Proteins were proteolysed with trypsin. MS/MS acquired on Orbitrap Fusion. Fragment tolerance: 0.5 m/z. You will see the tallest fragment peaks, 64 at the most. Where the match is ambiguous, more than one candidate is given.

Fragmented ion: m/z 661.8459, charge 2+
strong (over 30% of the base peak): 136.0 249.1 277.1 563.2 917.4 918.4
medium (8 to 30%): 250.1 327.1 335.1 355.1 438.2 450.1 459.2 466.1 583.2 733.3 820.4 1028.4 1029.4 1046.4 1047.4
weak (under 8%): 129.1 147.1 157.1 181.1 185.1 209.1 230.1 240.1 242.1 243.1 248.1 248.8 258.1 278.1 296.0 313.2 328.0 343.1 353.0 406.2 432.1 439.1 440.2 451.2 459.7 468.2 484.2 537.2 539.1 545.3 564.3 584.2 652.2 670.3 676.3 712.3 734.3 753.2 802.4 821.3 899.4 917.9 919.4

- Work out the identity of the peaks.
  a2 at 249.1, y9 at 917.4, y5 at 563.2, b2 at 277.1, y8 at 820.4, y4 at 450.1, y7 at 733.3, y3 at 335.1, y10 at 1046.4, y10-H2O at 1028.4, y10 iso1 at 1047.4, y9++ at 459.2, y8 iso1 at 821.3, y9-H2O at 899.4, y7 iso1 at 734.3, y1 at 147.1, y1-H2O at 129.1, y5 iso1 at 564.3, y6 at 676.3, y2-H2O at 230.1, b3 at 406.2, y4-H2O at 432.1, y4 iso1 at 451.2, y5-H2O at 545.3, y2 at 248.1, y8-H2O at 802.4

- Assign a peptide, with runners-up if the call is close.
  YIEPSGIIDSTK (prob. 0.99)

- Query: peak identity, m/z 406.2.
  Assignment for m/z 406.2: b3, i.e. the first 3 residues (YIE), charge 1+.

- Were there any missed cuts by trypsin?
  No missed sites.